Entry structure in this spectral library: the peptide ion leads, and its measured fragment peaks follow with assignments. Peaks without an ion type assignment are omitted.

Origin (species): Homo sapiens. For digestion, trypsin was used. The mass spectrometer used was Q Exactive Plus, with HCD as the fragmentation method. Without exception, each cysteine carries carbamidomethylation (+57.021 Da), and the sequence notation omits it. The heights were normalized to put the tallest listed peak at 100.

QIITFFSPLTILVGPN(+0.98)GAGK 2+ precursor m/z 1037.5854
601.293:100.0% (y7);214.155:61.2% (a2);242.150:53.5% (b2);1237.712:44.3% (y13)
813.446:37.0% (y9);1324.739:34.1% (y14);700.359:28.3% (y8);544.271:25.2% (y6)
197.128:23.3% (internal IT-H2O);355.234:21.9% (b3);1471.816:21.4% (y15);439.255:16.8% (b4-NH3)
224.139:16.0% (b2-H2O);337.223:13.9% (b3-H2O);332.193:13.6% (y4);120.080:13.6% (immonium F)
438.268:13.6% (b4-H2O);1027.563:11.5% (y11);101.071:11.2% (a1);585.335:9.9% (b5-H2O)
129.102:9.6% (y1-H2O);215.139:9.3% (internal IT);926.519:9.3% (y10);538.356:8.4% (internal PLTIL)
129.066:8.4% (internal GA);1618.857:7.8% (y16);425.275:6.5% (internal PLTI);211.144:6.4% (internal PL)
Posterior probability: 98%

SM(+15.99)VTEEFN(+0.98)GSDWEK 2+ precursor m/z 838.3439
235.074:100.0% (b2);836.341:43.0% (y7);721.314:34.1% (y6);983.410:25.4% (y8)
129.102:24.9% (y1-H2O);334.142:23.9% (b3);462.234:19.0% (y3);147.113:18.8% (y1)
102.055:18.1% (immonium E);1342.552:17.8% (y11);201.123:13.7% (internal VT);1441.617:13.0% (y12)
1112.453:12.7% (y9);1241.484:11.2% (y10);171.076:10.9% (b2-CH4SO);130.086:10.5% (y1-NH3)
120.081:9.5% (immonium F);435.189:9.2% (b4);664.292:9.0% (y5);258.144:8.8% (y2-H2O)
417.179:8.8% (b4-H2O);270.147:7.5% (b3-CH4SO)
Posterior probability: 99%

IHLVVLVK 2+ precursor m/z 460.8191
251.150:100.0% (b2);147.113:79.6% (y1);404.276:74.2% (y7++);110.071:73.3% (immonium H)
129.102:66.2% (y1-H2O);130.086:57.8% (y1-NH3);562.370:57.2% (b5);312.228:54.7% (internal LVV)
670.485:46.0% (y6);223.155:35.9% (a2);364.234:30.4% (b3);213.159:26.5% (internal LV)
246.181:24.6% (y2);425.311:23.0% (internal LVVL);557.400:23.0% (y5);449.286:22.9% (internal HLVV)
463.303:20.3% (b4);359.264:17.2% (y3);350.219:12.8% (internal HLV);185.164:12.1% (internal LV-CO)
458.332:11.2% (y4);675.455:10.1% (b6)
Posterior probability: 99%